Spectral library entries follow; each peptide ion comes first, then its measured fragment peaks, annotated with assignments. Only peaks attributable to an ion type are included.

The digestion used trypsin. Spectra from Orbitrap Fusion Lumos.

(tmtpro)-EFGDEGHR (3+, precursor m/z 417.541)
m/z: 120.080; Int: 52 = imm. F,
m/z: 175.119; Int: 22 = y1,
m/z: 240.619; Int: 15 = y4-H2O++,
m/z: 295.150; Int: 2 = y2-NH3,
m/z: 305.214; Int: 16 = cleaved tag,
m/z: 306.119; Int: 3 = internal EGH-H2O,
m/z: 307.138; Int: 3 = y5++,
m/z: 312.177; Int: 10 = y2,
m/z: 324.130; Int: 2 = internal EGH,
m/z: 335.648; Int: 3 = y6++,
m/z: 352.171; Int: 4 = y3-NH3,
m/z: 369.198; Int: 39 = y3,
m/z: 406.262; Int: 15 = a1,
m/z: 434.256; Int: 100 = b1,
m/z: 480.230; Int: 12 = y4-H2O,
m/z: 498.241; Int: 31 = y4,
m/z: 553.329; Int: 4 = a2,
m/z: 563.315; Int: 2 = b2-H2O,
m/z: 581.324; Int: 11 = b2,
m/z: 595.257; Int: 2 = y5-H2O,
m/z: 613.267; Int: 16 = y5,
m/z: 620.335; Int: 3 = b3-H2O,
m/z: 638.346; Int: 11 = b3,
m/z: 652.279; Int: 4 = y6-H2O,
m/z: 653.267; Int: 2 = y6-NH3,
m/z: 670.289; Int: 23 = y6,
m/z: 753.372; Int: 14 = b4,
m/z: 817.357; Int: 6 = y7
Assignment confidence: very strong, 99%

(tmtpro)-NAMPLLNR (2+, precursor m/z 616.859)
m/z: 175.119; Int: 46 = y1,
m/z: 272.135; Int: 22 = y2-NH3,
m/z: 305.215; Int: 17 = cleaved tag,
m/z: 385.220; Int: 20 = y3-NH3,
m/z: 419.258; Int: 19 = b1,
m/z: 490.295; Int: 59 = b2,
m/z: 593.343; Int: 18 = a3,
m/z: 595.356; Int: 48 = y5-NH3,
m/z: 608.345; Int: 28 = prec-NH3++,
m/z: 612.383; Int: 58 = y5,
m/z: 621.336; Int: 100 = b3,
m/z: 743.424; Int: 24 = y6,
m/z: 814.458; Int: 31 = y7,
m/z: 831.472; Int: 41 = b5
Assignment confidence: very strong, 99%

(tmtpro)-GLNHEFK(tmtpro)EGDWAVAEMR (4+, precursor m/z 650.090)
m/z: 110.071; Int: 51 = imm. H,
m/z: 306.159; Int: 31 = y2,
m/z: 363.714; Int: 41 = b4++,
m/z: 428.235; Int: 50 = b5++,
m/z: 475.319; Int: 15 = b2,
m/z: 506.237; Int: 19 = y4,
m/z: 589.362; Int: 100 = b3,
m/z: 676.343; Int: 17 = y6,
m/z: 862.419; Int: 31 = y7,
m/z: 1034.471; Int: 21 = y9
Assignment confidence: very strong, 99%

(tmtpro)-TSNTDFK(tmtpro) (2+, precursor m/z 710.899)
m/z: 305.215; Int: 29 = cleaved tag,
m/z: 378.267; Int: 10 = a1,
m/z: 406.262; Int: 35 = b1,
m/z: 451.320; Int: 41 = y1,
m/z: 493.292; Int: 11 = b2,
m/z: 598.388; Int: 100 = y2,
m/z: 607.341; Int: 27 = b3,
m/z: 680.387; Int: 7 = a4,
m/z: 701.893; Int: 15 = prec-H2O++,
m/z: 702.385; Int: 17 = prec-NH3++,
m/z: 708.384; Int: 21 = b4,
m/z: 713.417; Int: 17 = y3,
m/z: 814.462; Int: 19 = y4,
m/z: 823.411; Int: 93 = b5,
m/z: 928.506; Int: 14 = y5,
m/z: 942.481; Int: 12 = a6,
m/z: 970.478; Int: 31 = b6,
m/z: 1015.538; Int: 34 = y6
Assignment confidence: very strong, 99%